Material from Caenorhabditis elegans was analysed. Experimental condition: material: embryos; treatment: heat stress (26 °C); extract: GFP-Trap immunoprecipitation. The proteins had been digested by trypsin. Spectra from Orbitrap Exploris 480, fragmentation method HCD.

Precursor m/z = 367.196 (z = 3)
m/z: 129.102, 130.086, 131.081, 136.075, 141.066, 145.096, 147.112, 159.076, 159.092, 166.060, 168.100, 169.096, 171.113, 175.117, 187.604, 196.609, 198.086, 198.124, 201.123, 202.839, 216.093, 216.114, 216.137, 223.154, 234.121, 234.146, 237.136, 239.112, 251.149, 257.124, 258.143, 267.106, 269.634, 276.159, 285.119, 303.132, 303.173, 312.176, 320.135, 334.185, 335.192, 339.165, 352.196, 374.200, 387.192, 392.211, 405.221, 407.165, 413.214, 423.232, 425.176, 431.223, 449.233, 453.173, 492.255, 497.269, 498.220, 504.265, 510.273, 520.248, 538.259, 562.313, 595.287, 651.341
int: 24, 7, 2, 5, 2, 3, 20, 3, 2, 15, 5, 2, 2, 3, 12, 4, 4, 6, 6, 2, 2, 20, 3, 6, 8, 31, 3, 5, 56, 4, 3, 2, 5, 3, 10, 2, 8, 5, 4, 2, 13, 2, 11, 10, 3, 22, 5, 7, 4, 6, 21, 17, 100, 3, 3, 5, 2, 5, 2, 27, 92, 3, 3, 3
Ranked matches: {"IHTADIGGTSK": "99%"}
PTMs: none
Theoretical neutral mass: 1098.5669 Da
Share of listed intensity explained: 80%
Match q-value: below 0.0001
Species: Caenorhabditis elegans
Observed mass: 1098.566 Da
Order not fixed by the main ion series: I1-H2
Peak assignments:
449.233 y5
538.259 b5
251.149 b2
234.146 y2
520.248 b5-H2O
129.102 y1-H2O
392.211 y4
425.176 HTAD internal
216.114 y5-H2O^2+
147.112 y1
431.223 y5-H2O
335.192 y3
187.604 y4-H2O^2+
352.196 b3
374.200 y4-H2O
130.086 y1-NH3
423.232 b4
223.154 a2
405.221 b4-H2O
269.634 b5^2+
239.112 HT internal
168.100 y3^2+
196.609 y4^2+
562.313 y6
651.341 b6
159.076 GT internal
334.185 b3-H2O
171.113 IG internal
159.092 y3-H2O^2+
131.081 GT-CO internal
141.066 GT-H2O internal